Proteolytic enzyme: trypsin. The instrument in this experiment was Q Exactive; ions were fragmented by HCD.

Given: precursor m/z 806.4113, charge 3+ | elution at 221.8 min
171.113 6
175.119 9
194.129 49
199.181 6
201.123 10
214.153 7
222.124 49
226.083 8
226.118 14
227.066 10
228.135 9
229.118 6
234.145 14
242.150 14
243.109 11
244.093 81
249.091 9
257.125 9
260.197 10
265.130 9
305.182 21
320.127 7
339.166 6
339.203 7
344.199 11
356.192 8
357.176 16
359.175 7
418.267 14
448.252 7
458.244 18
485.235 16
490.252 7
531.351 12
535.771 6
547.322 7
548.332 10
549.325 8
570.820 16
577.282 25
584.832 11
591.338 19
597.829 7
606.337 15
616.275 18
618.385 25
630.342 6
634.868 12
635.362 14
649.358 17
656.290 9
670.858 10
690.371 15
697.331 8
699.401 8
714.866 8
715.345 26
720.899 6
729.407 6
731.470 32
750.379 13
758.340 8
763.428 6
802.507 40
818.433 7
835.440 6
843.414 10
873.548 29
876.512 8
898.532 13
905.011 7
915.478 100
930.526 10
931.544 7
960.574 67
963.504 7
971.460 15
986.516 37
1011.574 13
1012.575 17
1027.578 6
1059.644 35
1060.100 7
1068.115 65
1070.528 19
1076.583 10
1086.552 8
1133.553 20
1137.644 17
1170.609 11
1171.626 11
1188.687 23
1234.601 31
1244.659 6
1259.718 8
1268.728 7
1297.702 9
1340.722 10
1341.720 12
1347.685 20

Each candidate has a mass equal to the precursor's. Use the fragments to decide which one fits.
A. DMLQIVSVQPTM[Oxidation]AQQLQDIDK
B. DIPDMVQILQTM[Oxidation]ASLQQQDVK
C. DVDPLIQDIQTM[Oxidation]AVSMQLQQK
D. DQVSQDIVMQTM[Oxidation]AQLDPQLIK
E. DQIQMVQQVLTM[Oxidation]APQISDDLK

E; DQIQMVQQVLTM[Oxidation]APQISDDLK. The number of matched b and y ions is 1 for A, 1 for B, 0 for C, 2 for D and 19 for E.

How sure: very high, 99%
Explained peaks: 226.083 = b2-H2O | 227.066 = b2-NH3 | 244.093 = b2 | 260.197 = y2 | 320.127 = int. TM[Oxidation]A | 339.166 = b3-H2O | 339.203 = int. PQI | 356.192 = int. VQQ | 357.176 = b3 | 359.175 = int. QMV | 458.244 = y8^2 | 485.235 = b4 | 490.252 = y4 | 577.282 = y5 | 616.275 = b5 | 656.290 = int. PQISDD | 690.371 = y6 | 697.331 = b6-H2O | 714.866 = y13-H2O^2 | 715.345 = b6 | 818.433 = y7 | 843.414 = b7 | 915.478 = y8 | 971.460 = b8 | 986.516 = y9 | 1070.528 = b9 | 1133.553 = y10 | 1170.609 = y11-CH4SO | 1234.601 = y11 | 1347.685 = y12